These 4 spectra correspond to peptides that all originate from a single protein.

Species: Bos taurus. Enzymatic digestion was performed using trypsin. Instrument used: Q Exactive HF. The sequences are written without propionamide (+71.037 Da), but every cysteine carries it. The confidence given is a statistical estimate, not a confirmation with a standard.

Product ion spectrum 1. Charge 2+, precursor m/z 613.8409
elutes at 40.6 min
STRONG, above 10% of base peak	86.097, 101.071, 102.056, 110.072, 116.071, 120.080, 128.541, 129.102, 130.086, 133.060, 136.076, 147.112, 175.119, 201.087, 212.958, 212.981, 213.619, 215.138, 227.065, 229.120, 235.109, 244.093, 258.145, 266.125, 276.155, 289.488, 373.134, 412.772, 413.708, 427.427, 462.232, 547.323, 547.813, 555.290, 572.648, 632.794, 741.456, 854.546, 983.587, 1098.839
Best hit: DQEIVRPLEK
Probability: 99%
Alternatives: none
Peak annotations: 86.097 L/I immonium, 101.071 Q immonium, 102.056 E immonium, 129.102 y1-H2O, 130.086 y1-NH3, 147.112 y1, 227.065 b2-NH3, 244.093 b2, 258.145 y2-H2O, 276.155 y2, 373.134 b3, 547.323 y9-H2O++, 547.813 y9-NH3++, 741.456 y6, 854.546 y7, 983.587 y8

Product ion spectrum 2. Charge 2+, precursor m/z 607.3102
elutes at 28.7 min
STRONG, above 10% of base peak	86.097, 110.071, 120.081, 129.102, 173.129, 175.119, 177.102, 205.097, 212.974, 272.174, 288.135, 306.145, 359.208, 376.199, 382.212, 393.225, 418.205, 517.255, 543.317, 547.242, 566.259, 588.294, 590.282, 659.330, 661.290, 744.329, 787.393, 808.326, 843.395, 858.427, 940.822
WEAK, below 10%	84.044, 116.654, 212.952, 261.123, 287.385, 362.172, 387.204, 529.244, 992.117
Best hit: AGLNAQAACAPR
Probability: 99%
Alternatives: none
Peak annotations: 84.044 Q-NH3 immonium, 86.097 L/I immonium, 175.119 y1, 272.174 y2, 517.255 y4, 588.294 y5, 659.330 y6, 787.393 y7, 858.427 y8

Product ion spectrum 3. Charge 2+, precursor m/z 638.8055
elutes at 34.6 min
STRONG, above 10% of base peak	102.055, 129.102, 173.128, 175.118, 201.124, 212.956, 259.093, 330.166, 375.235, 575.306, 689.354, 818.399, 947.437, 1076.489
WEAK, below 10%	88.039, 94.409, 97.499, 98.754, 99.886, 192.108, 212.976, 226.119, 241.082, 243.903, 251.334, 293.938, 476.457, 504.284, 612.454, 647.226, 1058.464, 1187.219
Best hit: SLEEENAESLR
Probability: 99%
Alternatives: none
Peak annotations: 102.055 E immonium, 173.128 a2, 175.118 y1, 201.124 b2, 241.082 int. EE-H2O, 259.093 int. EE, 330.166 b3, 375.235 y3, 504.284 y4, 575.306 y5, 689.354 y6, 818.399 y7, 947.437 y8, 1058.464 y9-H2O, 1076.489 y9

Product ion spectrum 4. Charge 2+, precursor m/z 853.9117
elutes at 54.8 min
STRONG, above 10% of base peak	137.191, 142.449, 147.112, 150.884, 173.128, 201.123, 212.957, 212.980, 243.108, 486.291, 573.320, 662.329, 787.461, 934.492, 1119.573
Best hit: SLEEEGQM(+15.99)TLSPLEK
Probability: 99%
Alternatives: none
Peak annotations: 147.112 y1, 173.128 a2, 201.123 b2, 486.291 y4, 573.320 y5, 787.461 y7, 934.492 y8, 1119.573 y10

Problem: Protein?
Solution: Nestin (NES, A0AAA9SDR8).